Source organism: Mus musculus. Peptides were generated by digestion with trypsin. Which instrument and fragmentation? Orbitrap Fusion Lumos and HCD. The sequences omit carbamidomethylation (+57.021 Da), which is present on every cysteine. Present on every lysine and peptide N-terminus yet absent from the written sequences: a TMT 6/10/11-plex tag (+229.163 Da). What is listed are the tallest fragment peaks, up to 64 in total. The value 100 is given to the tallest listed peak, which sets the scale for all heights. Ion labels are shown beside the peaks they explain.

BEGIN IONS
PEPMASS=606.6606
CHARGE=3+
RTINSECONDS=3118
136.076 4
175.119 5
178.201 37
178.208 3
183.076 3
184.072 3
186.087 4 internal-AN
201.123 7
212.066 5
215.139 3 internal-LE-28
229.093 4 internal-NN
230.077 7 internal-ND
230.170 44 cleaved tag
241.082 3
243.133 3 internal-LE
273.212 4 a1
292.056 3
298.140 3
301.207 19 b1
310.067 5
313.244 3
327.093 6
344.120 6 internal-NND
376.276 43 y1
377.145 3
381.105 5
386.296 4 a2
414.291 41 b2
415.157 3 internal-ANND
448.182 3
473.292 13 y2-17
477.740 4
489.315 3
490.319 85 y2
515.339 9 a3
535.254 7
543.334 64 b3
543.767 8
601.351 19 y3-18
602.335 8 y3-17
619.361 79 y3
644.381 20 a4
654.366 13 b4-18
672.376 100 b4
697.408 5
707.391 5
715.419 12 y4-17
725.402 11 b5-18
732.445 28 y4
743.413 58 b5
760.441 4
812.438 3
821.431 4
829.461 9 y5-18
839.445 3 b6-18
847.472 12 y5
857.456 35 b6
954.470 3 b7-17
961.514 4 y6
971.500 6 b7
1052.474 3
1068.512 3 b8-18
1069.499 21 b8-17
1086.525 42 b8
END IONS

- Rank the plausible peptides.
  #1 ALEEANNDLENK | 0.99

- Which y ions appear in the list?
  y1, y2, y3, y4, y5 and y6.

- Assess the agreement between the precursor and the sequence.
  m/z calculated: 606.6597. Resulting error: +1.5 ppm.

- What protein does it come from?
  Keratin, type I cytoskeletal 9 (KRT9, P35527, Homo sapiens), residues 173 to 184.

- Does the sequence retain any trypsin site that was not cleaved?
  Zero.